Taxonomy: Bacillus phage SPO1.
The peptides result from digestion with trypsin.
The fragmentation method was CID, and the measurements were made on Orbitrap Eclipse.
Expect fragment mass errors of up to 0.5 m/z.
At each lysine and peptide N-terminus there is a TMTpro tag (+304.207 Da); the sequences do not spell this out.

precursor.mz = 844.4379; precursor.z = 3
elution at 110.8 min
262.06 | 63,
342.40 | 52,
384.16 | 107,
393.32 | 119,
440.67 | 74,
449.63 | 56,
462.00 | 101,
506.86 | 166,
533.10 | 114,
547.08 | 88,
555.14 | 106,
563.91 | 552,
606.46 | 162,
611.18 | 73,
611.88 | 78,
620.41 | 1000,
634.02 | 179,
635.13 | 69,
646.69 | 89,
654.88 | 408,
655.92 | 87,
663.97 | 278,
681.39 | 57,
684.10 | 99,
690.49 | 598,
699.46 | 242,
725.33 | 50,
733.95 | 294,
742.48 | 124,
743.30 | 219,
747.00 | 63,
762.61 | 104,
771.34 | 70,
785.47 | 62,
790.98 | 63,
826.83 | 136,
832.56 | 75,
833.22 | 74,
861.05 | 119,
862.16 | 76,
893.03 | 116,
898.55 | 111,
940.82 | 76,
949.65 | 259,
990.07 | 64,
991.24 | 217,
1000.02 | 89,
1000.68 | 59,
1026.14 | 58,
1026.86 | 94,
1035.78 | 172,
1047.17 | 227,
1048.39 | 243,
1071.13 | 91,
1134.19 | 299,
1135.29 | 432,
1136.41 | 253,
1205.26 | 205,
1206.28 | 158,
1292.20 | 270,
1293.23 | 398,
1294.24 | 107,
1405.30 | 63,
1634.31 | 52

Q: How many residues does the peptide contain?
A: 21 residues long.

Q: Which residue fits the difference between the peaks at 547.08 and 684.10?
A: Measured gap 137.02 versus residue mass 137.06: a match to histidine (H).

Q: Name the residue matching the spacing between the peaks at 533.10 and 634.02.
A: Gap 100.92: threonine (T), residue mass 101.05.

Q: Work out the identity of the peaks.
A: 620.41 (b8 2+) | 563.91 (b7 2+) | 1135.29 (b19 2+) | 654.88 (b9-H2O 2+) | 1134.19 (y11) | 663.97 (b9 2+) | 1292.20 (y13) | 949.65 (b15 2+) | 1048.39 (y20-H2O 2+) | 1047.17 (y10) | 743.30 (b11 2+) | 991.24 (b16-NH3 2+ or b16-H2O 2+) | 1205.26 (y12) | 634.02 (y6) | 1035.78 (b17 2+) | 506.86 (b6 2+) | 1206.28 (y12 isotope) | 826.83 (b13-H2O 2+) | 861.05 (y8) | 393.32 (b4 2+) | 893.03 (b14 2+) | 533.10 (y5) | 762.61 (b12-NH3 2+ or b12-H2O 2+) | 462.00 (y4) | 684.10 (b3) | 1026.86 (b17-NH3 2+ or b17-H2O 2+) | 1071.13 (b18 2+) | 1000.02 (b16 2+) | 646.69 (y13 2+) | 547.08 (b2) | 862.16 (y8 isotope) | 771.34 (b12 2+) | 635.13 (y6 isotope) | 990.07 (y9) | 747.00 (y7) | 262.06 (y2) | 1405.30 (y14) | 449.63 (b5 2+) | 342.40 (b3 2+)

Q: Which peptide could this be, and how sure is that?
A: LEHTINNLSASGENLTAAESR
Reliability: firm, 99%